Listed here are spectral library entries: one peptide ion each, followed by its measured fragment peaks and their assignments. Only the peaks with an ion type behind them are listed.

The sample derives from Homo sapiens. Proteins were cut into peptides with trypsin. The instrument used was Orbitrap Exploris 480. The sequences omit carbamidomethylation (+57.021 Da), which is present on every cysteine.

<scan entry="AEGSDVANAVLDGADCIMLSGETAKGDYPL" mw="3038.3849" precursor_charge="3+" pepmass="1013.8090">
<mz>229.156 1137.551 136.076 1050.521 914.430 815.357 392.220 1027.509 1250.634 692.368 559.238 864.453 1381.679 1142.547 541.226 1454.652 798.333 897.411 993.498 630.276 133.044 763.411 104.053 744.318 1385.620</mz>
<ab>100 16 16 13 12 9 7 7 6 6 6 5 5 5 5 5 5 5 4 4 4 4 4 4 4</ab>
<label>"y2" "y11" "Imm-Y" "y10" "b10" "b9" "y3" "b11" "y12" "y6" "b6" "y8" "y13" "b12" "b6-H2O" "b29 2+" "b9-NH3" "b10-NH3" "y9" "b7" "Imm-C(cam)" "y7" "Imm-M" "b8" "b15"</label>
</scan>
Estimated confidence: 0.99